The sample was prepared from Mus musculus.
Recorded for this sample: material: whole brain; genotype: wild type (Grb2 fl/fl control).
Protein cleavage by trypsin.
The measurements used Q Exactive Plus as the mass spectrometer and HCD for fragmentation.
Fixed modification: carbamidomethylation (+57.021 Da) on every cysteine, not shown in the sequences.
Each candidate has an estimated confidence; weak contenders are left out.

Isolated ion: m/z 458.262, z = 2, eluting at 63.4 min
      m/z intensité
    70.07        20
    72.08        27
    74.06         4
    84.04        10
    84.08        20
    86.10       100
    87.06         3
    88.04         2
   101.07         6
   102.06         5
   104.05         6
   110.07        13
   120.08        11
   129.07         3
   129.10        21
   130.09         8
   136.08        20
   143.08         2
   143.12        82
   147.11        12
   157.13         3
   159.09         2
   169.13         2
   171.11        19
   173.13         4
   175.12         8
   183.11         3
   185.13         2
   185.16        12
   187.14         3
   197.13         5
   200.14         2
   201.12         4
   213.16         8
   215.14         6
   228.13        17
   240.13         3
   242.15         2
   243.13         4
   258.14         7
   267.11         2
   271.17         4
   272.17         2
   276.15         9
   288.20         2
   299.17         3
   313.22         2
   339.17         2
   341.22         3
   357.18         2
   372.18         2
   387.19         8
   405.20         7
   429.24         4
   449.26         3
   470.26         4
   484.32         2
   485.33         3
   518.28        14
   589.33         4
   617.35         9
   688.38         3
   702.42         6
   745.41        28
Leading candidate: GLGAVLEEK
ID confidence: 0.99
Modifications: none | Chemical formula: C40H70N10O14 | Share of listed intensity explained: 75% | Backbone bonds with an ion: 7 of 8 | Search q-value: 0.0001 | Protein's organism: Mus musculus | Precursor neutral mass: 914.509 Da
Peaks accounted for: 72.08 V immonium; 84.04 E-H2O immonium; 84.08 K-NH3 immonium; 86.10 L/I immonium; 101.07 internal GA-CO; 102.06 E immonium; 129.07 internal GA; 129.10 y1-H2O; 130.09 y1-NH3; 143.12 a2; 147.11 y1; 171.11 b2; 185.16 internal VL-CO; 200.14 a3; 213.16 internal VL; 215.14 internal LE-CO; 228.13 b3; 242.15 internal LGA; 243.13 internal LE; 258.14 y2-H2O; 271.17 a4; 276.15 y2; 299.17 b4; 341.22 internal LGAV; 372.18 internal LEE; 387.19 y3-H2O; 405.20 y3; 518.28 y4; 617.35 y5; 688.38 y6; 745.41 y7